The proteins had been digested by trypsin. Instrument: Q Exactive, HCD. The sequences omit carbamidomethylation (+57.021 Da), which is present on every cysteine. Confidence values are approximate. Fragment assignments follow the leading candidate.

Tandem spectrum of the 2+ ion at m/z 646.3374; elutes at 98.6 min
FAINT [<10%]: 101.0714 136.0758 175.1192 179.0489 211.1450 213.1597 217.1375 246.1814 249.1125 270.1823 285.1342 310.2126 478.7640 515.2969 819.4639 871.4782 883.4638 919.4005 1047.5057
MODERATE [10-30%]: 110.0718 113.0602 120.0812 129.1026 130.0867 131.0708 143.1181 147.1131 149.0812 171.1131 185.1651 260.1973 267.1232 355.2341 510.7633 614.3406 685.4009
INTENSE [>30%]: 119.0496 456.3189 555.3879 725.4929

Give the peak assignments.
147.11 is y(1) +K; 260.20 is y(2) +L; 883.46 is y(7); 510.76 is y(8)^2 +H; 919.40 is b(8); 129.10 is y(1)-H2O; 130.09 is y(1)-NH3; 819.46 is y(7)-CH4SO; 478.76 is y(8)-CH4SO^2; 614.34 is precursor-CH4SO^2; 110.07 is imm(H); 120.08 is imm(F)

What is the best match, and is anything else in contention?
{"GTLHTDM[Oxidation]FLLK": "confident, 98%"}